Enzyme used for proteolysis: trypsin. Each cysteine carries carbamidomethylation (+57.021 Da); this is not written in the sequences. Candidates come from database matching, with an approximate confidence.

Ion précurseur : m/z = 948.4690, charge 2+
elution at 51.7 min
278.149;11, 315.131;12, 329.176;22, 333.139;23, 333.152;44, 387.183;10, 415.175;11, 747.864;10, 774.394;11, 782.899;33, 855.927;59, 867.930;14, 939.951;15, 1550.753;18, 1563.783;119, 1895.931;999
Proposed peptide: NAFPTDTKAELDFVEAK
Est. probability: 0.60
Other candidates: none of these (confidence 0.40)
Measured neutral mass: 1894.923 Da
Assigned peaks:
278.149;11 [?], 315.131;12 [?], 329.176;22 [y3-H2O], 333.139;23 [?], 333.152;44 [b3], 387.183;10 [?], 415.175;11 [?], 747.864;10 [?], 774.394;11 [?], 782.899;33 [?], 855.927;59 [y15++], 867.930;14 [?], 939.951;15 [prec-NH3++], 1550.753;18 [?], 1563.783;119 [y14], 1895.931;999 [prec]